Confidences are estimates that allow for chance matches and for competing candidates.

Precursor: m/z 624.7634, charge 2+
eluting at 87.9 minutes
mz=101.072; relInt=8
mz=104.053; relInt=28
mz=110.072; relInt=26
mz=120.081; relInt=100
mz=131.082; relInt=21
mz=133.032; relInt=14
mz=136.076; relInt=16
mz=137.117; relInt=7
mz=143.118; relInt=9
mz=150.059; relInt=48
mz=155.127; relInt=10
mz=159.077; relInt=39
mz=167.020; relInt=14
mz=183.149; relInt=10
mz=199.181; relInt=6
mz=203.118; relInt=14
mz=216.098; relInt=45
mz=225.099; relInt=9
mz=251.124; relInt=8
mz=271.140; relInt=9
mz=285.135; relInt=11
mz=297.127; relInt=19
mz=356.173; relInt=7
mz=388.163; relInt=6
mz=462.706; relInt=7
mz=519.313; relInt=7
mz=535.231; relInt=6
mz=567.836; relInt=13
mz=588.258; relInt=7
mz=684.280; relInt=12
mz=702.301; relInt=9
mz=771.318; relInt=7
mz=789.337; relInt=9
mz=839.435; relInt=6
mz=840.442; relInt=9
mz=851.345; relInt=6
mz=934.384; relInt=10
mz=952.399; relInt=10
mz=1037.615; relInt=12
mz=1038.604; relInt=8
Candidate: TGGMAFHSYFM
Certainty: high
Theoretical neutral mass: 1247.5104 Da
Precursor error: +1.5 ppm
Share of listed intensity explained: 71%
Cleavages seen: 7 of 10
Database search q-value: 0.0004
From protein: Fatty acid synthase (FASN, P49327)
Order not shown by the fragments: T1-G2, M4-F6
Labelled peaks:
immonium M: 104.053
immonium H: 110.072
immonium F: 120.081
a2: 131.082
immonium Y: 136.076
y1: 150.059
b2: 159.077
b3: 216.098
int HS: 225.099
int FH: 285.135
y2: 297.127
int AFH: 356.173
int HSY: 388.163
int FHSY: 535.231
y5: 684.280
b7: 702.301
b8-H2O: 771.318
b8: 789.337
b9-H2O: 934.384
b9: 952.399

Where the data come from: Biological source: Homo sapiens. Conditions of this sample: strain: SNU-1; material: cells; health: stomach cancer; fraction: fraction 7. Enzymatic digestion was performed using trypsin. Setup: Q Exactive, HCD.